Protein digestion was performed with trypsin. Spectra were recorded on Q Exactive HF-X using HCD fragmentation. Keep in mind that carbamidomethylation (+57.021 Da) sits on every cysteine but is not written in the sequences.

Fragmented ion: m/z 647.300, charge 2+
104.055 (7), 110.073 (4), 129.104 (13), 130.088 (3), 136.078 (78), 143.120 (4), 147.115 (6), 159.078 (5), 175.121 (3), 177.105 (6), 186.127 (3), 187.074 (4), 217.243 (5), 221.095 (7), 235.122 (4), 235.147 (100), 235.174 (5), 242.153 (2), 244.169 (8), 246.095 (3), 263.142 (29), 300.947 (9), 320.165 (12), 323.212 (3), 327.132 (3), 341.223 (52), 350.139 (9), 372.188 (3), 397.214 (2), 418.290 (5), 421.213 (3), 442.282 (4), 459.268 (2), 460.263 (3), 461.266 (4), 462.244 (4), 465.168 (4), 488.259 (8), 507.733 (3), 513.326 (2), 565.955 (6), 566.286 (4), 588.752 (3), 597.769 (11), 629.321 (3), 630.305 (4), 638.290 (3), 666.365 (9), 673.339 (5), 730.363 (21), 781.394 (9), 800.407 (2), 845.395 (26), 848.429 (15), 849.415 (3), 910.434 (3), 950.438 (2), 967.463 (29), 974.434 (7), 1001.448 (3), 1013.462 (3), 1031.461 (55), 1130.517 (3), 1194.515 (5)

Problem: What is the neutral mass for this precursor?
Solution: Taking the proton mass 1.00728 off the m/z and then multiplying by 2 gives 1292.585 Da.

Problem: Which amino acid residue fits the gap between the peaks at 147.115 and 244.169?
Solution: The observed gap, 97.054, agrees with the residue mass of proline (P), 97.053.

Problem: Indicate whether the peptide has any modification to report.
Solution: Yes, oxidation on M9.

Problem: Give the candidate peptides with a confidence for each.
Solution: VYGEDGGQM[Oxidation]PPK
Estimated confidence: almost certain
Alternative assignments: nothing close

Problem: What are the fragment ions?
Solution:
104.055 imm(M)
129.104 y(1)-H2O
130.088 y(1)-NH3
136.078 imm(Y)
147.115 y(1)
159.078 int(GE-CO)
187.074 int(GE)
221.095 int(YG)
235.147 a(2)
244.169 y(2)
263.142 b(2)
320.165 b(3)
323.212 y(3)-H2O
341.223 y(3)
350.139 int(YGE)
465.168 int(YGED)
488.259 y(4)
597.769 y(11) 2+
638.290 precursor-H2O 2+
666.365 y(7)-CH4SO
673.339 y(6)
730.363 y(7)
781.394 y(8)-CH4SO
845.395 y(8)
910.434 y(9)-CH4SO
967.463 y(10)-CH4SO
974.434 y(9)
1013.462 y(10)-H2O
1031.461 y(10)
1194.515 y(11)